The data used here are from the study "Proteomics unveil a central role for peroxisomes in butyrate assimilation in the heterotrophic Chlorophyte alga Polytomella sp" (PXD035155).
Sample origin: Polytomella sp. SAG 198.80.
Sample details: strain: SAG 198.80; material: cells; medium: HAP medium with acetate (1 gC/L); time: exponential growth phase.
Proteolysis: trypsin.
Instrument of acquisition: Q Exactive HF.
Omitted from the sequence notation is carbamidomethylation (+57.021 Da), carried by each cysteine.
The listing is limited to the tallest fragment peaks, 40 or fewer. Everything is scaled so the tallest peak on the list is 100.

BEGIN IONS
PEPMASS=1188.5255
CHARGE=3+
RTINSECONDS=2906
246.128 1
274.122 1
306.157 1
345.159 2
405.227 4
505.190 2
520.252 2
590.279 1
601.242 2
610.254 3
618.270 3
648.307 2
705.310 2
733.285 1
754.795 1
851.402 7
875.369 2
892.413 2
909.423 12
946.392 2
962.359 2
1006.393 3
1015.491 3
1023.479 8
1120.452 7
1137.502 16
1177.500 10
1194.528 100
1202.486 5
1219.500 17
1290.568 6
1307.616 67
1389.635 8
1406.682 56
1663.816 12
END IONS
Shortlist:
1. CLACLSGDENVCEAGYTGSIVLGNNGGFQDVMR, probability 0.99
Mods: only the fixed ones
Molecular formula: C146H231N43O53S4
Precursor error: -1.1 ppm
Bonds covered: 19 of 32
Protein match: Enoyl reductase (ER) domain-containing protein (PPAR00522_LOCUS15430, A0A7S0VAU5)
Measured neutral mass: 3562.555 Da
Matched peaks: {"y2+": 306.157, "y3+": 405.227, "y4+": 520.252, "y5+": 648.307, "y8+": 909.423, "y9+": 1023.479, "y10+": 1137.502, "y11+": 1194.528, "y12+": 1307.616, "y13+": 1406.682, "y16+": 1663.816, "b2+": 274.122, "b3+": 345.159, "b4+": 505.190, "b5+": 618.270, "b6+": 705.310, "b9+": 1006.393, "b10+": 1120.452, "b11+": 1219.500, "y8-NH3+": 892.413, "y11-NH3+": 1177.500, "y12-NH3+": 1290.568, "y13-NH3+": 1389.635, "b11-NH3+": 1202.486, "a2+": 246.128, "a5+": 590.279}